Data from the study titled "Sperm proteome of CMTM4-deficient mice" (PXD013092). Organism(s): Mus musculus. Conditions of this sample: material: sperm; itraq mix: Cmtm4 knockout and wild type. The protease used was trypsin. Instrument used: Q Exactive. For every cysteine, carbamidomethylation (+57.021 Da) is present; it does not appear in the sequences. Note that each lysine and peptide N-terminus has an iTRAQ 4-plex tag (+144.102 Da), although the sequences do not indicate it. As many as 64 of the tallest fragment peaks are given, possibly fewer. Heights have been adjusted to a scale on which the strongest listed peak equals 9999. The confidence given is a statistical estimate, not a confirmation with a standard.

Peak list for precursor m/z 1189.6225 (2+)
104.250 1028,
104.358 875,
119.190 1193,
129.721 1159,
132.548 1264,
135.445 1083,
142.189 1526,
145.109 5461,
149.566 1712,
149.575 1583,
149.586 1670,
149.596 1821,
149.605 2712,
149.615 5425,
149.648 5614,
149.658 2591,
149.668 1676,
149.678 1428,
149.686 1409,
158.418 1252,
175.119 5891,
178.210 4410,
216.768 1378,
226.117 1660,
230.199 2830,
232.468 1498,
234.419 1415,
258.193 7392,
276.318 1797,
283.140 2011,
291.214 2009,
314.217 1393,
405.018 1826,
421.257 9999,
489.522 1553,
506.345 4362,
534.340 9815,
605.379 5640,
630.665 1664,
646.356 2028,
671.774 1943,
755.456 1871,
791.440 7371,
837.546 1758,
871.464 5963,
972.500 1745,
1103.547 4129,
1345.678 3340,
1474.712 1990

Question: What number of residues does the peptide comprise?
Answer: 20 residues.

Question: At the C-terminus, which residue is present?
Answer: Arginine, i.e. R.

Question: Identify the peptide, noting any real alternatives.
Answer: LYLAGELELEMTPQGTLAER
Match confidence: 99%
Also possible: none in contention

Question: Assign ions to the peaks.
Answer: 145.109 is intact tag, 175.119 is y1+, 226.117 is internal-PQ, 230.199 is a1+, 258.193 is b1+, 283.140 is internal-PQG, 421.257 is b2+, 506.345 is a3+, 534.340 is b3+, 605.379 is b4+, 646.356 is y6+, 791.440 is b6+, 871.464 is y8+, 972.500 is y9+, 1103.547 is y10+, 1345.678 is y12+, 1474.712 is y13+

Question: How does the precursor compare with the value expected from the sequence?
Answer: Calc. m/z 1189.6233, error -0.7 ppm.